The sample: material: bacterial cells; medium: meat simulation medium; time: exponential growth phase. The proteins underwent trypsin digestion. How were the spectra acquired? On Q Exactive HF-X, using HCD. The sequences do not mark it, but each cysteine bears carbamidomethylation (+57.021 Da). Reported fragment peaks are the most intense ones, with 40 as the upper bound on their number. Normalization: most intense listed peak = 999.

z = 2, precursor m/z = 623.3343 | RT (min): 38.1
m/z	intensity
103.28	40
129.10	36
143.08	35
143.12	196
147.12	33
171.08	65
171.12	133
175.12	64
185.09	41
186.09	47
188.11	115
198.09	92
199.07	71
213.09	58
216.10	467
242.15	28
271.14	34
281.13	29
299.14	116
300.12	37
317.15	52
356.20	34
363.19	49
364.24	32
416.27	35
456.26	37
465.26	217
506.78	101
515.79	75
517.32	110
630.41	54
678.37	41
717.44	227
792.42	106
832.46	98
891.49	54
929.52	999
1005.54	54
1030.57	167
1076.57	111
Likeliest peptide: NTTPDSLTLQR [99%]
Modified residues: none; Precursor mass error: +14.4 ppm; Precursor neutral mass: 1244.654 Da
Peak annotations: {"175.12": "y(1)", "185.09": "internal PD-CO", "188.11": "a(2)", "198.09": "b(2)-H2O", "199.07": "b(2)-NH3", "213.09": "internal PD", "216.10": "b(2)", "299.14": "b(3)-H2O", "300.12": "b(3)-NH3", "317.15": "b(3)", "416.27": "y(3)", "456.26": "y(8)-H2O^2", "465.26": "y(8)^2", "506.78": "y(9)-H2O^2", "515.79": "y(9)^2", "517.32": "y(4)", "630.41": "y(5)", "717.44": "y(6)", "832.46": "y(7)", "929.52": "y(8)", "1030.57": "y(9)"}
Probably co-isolated: AVANVNTTISEK, 2+, precursor 623.85. Ions: y(1) 147.12, b(2) 171.12, b(3) 242.15, b(4) 356.20, y(3) 363.19, y(6) 678.37, y(7) 792.42, y(8) 891.49, y(9) 1005.54, y(10) 1076.57